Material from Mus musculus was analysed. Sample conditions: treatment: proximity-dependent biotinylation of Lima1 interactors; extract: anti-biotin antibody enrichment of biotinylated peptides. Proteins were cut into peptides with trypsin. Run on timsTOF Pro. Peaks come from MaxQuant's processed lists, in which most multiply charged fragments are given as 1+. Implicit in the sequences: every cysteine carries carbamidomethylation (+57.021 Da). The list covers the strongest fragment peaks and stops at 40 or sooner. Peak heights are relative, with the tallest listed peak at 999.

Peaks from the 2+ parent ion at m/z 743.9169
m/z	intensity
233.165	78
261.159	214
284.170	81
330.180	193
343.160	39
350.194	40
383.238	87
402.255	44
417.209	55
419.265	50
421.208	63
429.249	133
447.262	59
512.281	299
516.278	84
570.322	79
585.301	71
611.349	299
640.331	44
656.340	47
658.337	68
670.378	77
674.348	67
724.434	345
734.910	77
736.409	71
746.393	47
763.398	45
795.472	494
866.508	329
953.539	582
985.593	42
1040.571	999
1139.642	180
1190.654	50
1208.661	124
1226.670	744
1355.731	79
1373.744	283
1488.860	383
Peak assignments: {"a2": 233.165, "b2": 261.159, "y2": 284.170, "b3-18": 330.180, "y3": 383.238, "a4": 419.265, "internal FSVS": 421.208, "b4-18": 429.249, "b4": 447.262, "y4": 512.281, "b5-18": 516.278, "y11(2+)": 570.322, "y5": 611.349, "b7-18": 674.348, "y6": 724.434, "p-18(2+)": 734.910, "b8": 763.398, "y7": 795.472, "y8": 866.508, "y9": 953.539, "y10": 1040.571, "y11": 1139.642, "y12-18": 1208.661, "y12": 1226.670, "y13-18": 1355.731, "y13": 1373.744}
Sequence: IFSVSSAALVEVHK
ID confidence: 99%
Could also be: n/a
Modified residues: none; Formula: C68H111N17O20; Calculated monoisotopic mass: 1485.8191 Da; Bonds covered: 12 of 13; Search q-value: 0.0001; Protein match: Heat shock 70 kDa protein 4 (Hspa4, Q61316); Protein's organism: Mus musculus; Observed mass: 1485.819 Da; Cleavage: one end was not made by the enzyme